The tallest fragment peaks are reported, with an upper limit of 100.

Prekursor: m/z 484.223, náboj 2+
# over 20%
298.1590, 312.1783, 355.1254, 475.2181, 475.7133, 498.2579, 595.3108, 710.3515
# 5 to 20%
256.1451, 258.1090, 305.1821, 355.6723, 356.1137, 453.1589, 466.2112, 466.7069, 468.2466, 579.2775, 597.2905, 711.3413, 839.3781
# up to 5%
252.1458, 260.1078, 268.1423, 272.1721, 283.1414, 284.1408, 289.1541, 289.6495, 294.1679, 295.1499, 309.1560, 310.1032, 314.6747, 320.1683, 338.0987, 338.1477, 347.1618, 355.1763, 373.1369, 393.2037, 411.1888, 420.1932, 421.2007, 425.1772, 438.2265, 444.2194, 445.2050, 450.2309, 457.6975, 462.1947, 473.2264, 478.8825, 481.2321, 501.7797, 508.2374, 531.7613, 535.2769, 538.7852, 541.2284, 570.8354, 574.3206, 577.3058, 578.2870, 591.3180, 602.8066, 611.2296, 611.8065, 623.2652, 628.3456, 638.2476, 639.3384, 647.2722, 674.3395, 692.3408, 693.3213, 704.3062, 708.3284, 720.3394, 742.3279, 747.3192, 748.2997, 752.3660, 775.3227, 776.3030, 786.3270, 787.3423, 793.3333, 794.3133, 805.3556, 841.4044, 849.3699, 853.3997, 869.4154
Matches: {"QEDPWHR": "99%"}
Modifications: none | Calculated monoisotopic mass: 966.4308 Da | Bond coverage: 6 of 6 | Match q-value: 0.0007 | Observed mass: 966.431 Da | Order not fixed by the main ion series: none
Labelled peaks: 298.1590 y_4++, 595.3108 y_4, 475.7133 p-NH3++, 475.2181 p-H2O++, 312.1783 y_2, 355.1254 b_3-H2O, 498.2579 y_3, 355.6723 y_5++, 256.1451 int(PW-CO), 839.3781 y_6, 258.1090 b_2, 453.1589 b_4-NH3, 578.2870 y_4-NH3, 373.1369 b_3, 284.1408 int(PW), 421.2007 int(PWH), 776.3030 b_6-NH3, 295.1499 y_2-NH3, 294.1679 y_2-H2O, 775.3227 b_6-H2O, 411.1888 y_6-H2O++, 289.6495 y_4-NH3++, 347.1618 y_5-NH3++, 481.2321 y_3-NH3, 793.3333 b_6, 420.1932 y_6++

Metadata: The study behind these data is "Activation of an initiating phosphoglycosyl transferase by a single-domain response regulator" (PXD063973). In terms of species, the sample is from Myxococcus xanthus DK 1622. Sample details: strain: DK1622 background; material: cells. The protease used was trypsin. Fragmentation was carried out by HCD, with Orbitrap Exploris 480 as the instrument.